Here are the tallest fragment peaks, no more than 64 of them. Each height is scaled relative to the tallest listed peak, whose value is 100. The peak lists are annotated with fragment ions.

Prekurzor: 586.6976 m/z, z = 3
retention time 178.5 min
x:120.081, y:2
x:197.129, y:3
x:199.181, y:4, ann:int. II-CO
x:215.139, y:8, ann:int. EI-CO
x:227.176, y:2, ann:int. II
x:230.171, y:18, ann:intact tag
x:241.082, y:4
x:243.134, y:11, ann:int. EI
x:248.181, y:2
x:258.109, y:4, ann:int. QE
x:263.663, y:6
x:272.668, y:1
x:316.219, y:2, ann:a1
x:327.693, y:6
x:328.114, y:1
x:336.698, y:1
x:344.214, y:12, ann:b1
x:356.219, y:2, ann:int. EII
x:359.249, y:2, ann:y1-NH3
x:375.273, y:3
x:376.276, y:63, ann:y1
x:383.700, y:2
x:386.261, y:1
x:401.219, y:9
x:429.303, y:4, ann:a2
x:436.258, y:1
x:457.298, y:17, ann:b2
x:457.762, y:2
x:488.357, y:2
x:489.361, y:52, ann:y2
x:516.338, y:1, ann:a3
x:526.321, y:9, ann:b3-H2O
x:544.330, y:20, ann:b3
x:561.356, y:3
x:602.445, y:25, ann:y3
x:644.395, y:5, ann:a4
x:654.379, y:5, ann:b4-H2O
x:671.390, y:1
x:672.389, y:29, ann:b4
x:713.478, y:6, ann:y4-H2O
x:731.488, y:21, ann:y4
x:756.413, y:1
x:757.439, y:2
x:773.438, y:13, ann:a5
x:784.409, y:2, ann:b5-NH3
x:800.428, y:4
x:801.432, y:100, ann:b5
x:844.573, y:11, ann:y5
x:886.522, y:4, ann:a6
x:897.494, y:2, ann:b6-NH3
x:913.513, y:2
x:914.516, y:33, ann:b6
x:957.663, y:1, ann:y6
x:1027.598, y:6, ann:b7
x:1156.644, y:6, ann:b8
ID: [+229.1629]-NLSQEIIELLK[+229.1629]
Estimated confidence: 0.99
Alternative assignments: n/a
Modified residues: a TMT 6/10/11-plex tag on the N-terminus and a TMT 6/10/11-plex tag on K11 | Theoretical neutral mass: 1757.0704 Da | Error: +0.3 ppm | Explained intensity: 89% | From protein: Small subunit processome component 20 homolog (UTP20, O75691) | Residues: 2691-2701 | Order not fixed by the main ion series: none

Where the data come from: Organism of origin: Homo sapiens. Experimental condition: material: lung tissue; clinical group: never-smoker lung adenocarcinoma without EGFR or ALK alteration; extract: tryptic peptides, high-pH reversed-phase fraction, global proteome; fraction: 10. enzyme=trypsin. These are HCD spectra acquired on Q Exactive.